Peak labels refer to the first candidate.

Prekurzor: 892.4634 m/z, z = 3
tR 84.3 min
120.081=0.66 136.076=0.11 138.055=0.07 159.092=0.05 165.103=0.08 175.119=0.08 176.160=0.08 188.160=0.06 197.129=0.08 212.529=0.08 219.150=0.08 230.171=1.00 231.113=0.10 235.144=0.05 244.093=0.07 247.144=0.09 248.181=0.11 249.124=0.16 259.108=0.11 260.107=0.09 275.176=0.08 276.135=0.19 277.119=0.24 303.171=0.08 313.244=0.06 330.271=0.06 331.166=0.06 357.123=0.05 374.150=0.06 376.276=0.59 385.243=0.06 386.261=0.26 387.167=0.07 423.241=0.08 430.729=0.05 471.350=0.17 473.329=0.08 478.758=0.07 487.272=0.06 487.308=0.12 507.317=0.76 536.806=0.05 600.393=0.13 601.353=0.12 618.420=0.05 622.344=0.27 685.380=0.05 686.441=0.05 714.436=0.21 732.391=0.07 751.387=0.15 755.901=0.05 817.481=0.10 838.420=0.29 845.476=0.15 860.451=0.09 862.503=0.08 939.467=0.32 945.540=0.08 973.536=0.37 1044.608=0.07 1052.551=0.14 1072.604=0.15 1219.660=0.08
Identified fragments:
120.081	F immonium
219.150	internal VF-CO
230.171	intact tag
244.093	internal EN
247.144	internal VF
249.124	internal FE-CO
259.108	internal FE-H2O
260.107	internal MQ
276.135	internal FQ
277.119	internal FE
374.150	internal NMQ
376.276	y1
423.241	b5(2+)
471.350	b2
478.758	b6-NH3(2+)
487.272	b6(2+)
487.308	internal K(tmt)E
507.317	y2
536.806	b7(2+)
600.393	b3
601.353	internal K(tmt)EN
622.344	y3
686.441	a4
714.436	b4
732.391	internal K(tmt)ENM
751.387	y4
817.481	a5
838.420	y5
845.476	b5
860.451	b12-NH3(2+)
939.467	y6
945.540	a6
973.536	b6
1044.608	a7
1052.551	y7
1072.604	b7
Best match: IK(tmt)ENMQVFEFQLTSEDMK(tmt) (99%)
PTMs: a TMT 6/10/11-plex tag on K2 and a TMT 6/10/11-plex tag on K18; Formula: C113[13C]8H193N25[15N]2O36S2; Precursor error: -2.6 ppm; Bond coverage: 13 of 17; Measured neutral mass: 2674.368 Da; Order not shown by the fragments: I1-K2, F8-Q11

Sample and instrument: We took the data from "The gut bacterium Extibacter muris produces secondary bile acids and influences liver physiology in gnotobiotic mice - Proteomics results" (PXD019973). Sample source (organism): Mus musculus. The sample: material: liver. Proteins were digested with trypsin. The instrument used was Q Exactive HF.